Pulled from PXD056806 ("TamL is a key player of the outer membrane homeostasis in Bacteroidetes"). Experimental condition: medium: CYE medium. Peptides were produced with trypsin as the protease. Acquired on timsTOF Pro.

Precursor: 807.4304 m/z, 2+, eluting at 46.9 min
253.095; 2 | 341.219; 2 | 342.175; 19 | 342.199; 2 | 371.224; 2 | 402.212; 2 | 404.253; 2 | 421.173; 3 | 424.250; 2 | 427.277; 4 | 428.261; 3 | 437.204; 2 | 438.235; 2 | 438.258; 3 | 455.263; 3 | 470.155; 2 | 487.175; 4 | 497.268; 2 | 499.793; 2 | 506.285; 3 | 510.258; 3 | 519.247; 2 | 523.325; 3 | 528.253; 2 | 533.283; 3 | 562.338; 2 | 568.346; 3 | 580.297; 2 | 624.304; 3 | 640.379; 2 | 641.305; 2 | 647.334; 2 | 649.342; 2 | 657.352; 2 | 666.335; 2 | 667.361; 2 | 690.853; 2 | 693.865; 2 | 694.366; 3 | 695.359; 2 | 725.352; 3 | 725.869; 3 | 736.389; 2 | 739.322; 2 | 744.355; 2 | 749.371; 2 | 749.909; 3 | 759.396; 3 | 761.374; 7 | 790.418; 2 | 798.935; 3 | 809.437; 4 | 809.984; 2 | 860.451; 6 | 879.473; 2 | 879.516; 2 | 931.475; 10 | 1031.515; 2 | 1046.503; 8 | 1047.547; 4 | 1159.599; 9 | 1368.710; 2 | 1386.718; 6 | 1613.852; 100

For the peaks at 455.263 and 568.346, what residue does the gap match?
Delta = 113.083; match: leucine or isoleucine (L/I) (residue mass 113.084).

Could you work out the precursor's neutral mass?
1612.846 Da, the result of (m/z minus 1.00728) times 2.

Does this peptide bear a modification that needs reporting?
No modification to report.

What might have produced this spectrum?
VQNLLDAVNNEEKK
Reliability: 99%

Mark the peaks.
y3 +EKK (404.253); y4 +E (533.283); y5 +N (647.334); y6 +N (761.374); y7 +V (860.451); y8 +A (931.475); y9 +D (1046.503); y10 +L (1159.599); y10^2 (580.297); y12 +NL (1386.718); y12^2 (693.865); b3 +VQN (342.175); b4 +L (455.263); b5 +L (568.346); y6-NH3 (744.355); y12-H2O (1368.710); y13-NH3^2 (749.371); b4-NH3 (438.235); b6-NH3 (666.335); b7-H2O (736.389); b13-NH3^2 (725.869); prec (1613.852); int. NLL (341.219); int. LLD (342.199); int. NNEE (487.175); y12^2 isotope (694.366)

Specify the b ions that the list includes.
b3, b4 and b5.

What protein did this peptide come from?
Tetratricopeptide repeat-containing protein (SAMN05444388_10994, A0A1M5S280), residues 224 to 237 (shared; other genes: 1).

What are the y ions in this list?
y3, y4, y5, y6, y7, y8, y9, y10 and y12.